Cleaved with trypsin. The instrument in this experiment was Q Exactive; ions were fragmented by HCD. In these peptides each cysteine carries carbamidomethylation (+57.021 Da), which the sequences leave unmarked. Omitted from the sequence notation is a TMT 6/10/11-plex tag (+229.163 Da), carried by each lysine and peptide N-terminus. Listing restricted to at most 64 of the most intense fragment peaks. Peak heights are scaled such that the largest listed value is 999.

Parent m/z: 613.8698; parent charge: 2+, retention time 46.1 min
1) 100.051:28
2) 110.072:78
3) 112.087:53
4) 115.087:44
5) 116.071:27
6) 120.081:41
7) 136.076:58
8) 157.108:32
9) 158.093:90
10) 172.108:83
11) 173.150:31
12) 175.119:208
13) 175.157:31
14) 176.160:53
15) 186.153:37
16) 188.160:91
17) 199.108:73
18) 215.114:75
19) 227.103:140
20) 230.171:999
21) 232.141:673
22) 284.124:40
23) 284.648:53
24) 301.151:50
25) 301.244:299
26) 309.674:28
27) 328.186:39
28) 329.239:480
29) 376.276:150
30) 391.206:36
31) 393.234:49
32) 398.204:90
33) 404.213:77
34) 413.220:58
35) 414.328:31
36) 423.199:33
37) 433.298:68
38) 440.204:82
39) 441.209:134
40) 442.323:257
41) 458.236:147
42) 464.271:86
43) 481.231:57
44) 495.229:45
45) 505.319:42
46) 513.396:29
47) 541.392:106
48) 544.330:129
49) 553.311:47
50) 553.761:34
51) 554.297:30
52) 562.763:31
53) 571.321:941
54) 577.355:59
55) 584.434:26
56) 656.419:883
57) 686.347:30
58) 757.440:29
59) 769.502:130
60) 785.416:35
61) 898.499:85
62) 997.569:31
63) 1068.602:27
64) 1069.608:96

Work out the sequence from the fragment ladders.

For the precursor at m/z 613.8698 in charge state 2+, the neutral mass is 1225.725 Da.

We read the y series from the C-terminus, starting from water plus a proton (19.018):
y1 175.119: +156.101 = R
y2 232.141: +57.022 = G
y4 458.236: +226.095 = a gap, perhaps E + P
y5 571.321: +113.085 = L/I
y6 686.347: +115.026 = D
y7 785.416: +99.069 = V
y8 898.499: +113.083 = L/I
Step from the final y ion to the whole peptide (MH+): 328.23 = V with the terminal +229.16

The b-ion series, read from the N-terminus, with a start of 1.007 (one proton):
b1 329.239: +328.232 = V with the terminal +229.16
b2 442.323: +113.084 = L/I
b3 541.392: +99.069 = V
b4 656.419: +115.027 = D
b5 769.502: +113.083 = L/I

Partial sequence: VLVDL<226.095>GR. L = Leu or Ile.

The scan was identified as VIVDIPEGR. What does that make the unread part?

The gap of 226.095 is PE, calculated 226.095.
Its calculated mass is 1225.723 Da, and the precursor gives 1225.725.

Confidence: firm, 99%
Peaks accounted for: 112.087 imm. R-NH3; 157.108 y1-H2O; 158.093 y1-NH3; 175.119 y1; 199.108 int(PE-CO); 215.114 y2-NH3; 227.103 int(PE); 230.171 cleaved tag; 232.141 y2; 284.124 int(PEG); 301.244 a1; 328.186 int(IVD); 329.239 b1; 414.328 a2; 441.209 y4-NH3; 442.323 b2; 458.236 y4; 513.396 a3; 541.392 b3; 553.311 y5-H2O; 554.297 y5-NH3; 571.321 y5; 656.419 b4; 686.347 y6; 769.502 b5; 785.416 y7; 898.499 y8